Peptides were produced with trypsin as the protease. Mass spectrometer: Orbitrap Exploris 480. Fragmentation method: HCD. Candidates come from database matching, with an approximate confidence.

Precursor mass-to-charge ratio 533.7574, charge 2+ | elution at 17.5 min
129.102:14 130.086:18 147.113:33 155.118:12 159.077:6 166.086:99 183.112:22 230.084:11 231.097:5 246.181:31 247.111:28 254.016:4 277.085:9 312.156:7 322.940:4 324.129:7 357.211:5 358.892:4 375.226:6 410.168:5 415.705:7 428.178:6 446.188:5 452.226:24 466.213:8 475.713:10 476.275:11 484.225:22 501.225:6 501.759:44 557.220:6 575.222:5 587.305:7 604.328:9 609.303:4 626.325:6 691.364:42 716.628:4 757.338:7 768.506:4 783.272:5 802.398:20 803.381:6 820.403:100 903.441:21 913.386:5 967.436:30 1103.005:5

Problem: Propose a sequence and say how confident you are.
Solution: VM(+15.99)ESQTEVK, 99%

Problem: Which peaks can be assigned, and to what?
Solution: y1-H2O 129.10; y1-NH3 130.09; y1 147.11; b2-CH4SO 183.11; int TE 231.10; y2 246.18; b2 247.11; int M(+15.99)E 277.09; b3-CH4SO 312.16; y3-H2O 357.21; y3 375.23; int ESQT 446.19; y8-CH4SO++ 452.23; y8-NH3++ 475.71; y4 476.28; y8++ 484.23; prec-CH4SO++ 501.76; y5-NH3 587.31; y5 604.33; y6 691.36; b7-CH4SO 757.34; y7-H2O 802.40; y7-NH3 803.38; y7 820.40; y8-CH4SO 903.44; y8 967.44

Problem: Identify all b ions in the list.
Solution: b2.

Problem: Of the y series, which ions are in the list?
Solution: y1, y2, y3, y4, y5, y6, y7 and y8.

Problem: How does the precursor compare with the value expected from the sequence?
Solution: The m/z should be 533.7579 in theory, so the error is -0.9 ppm.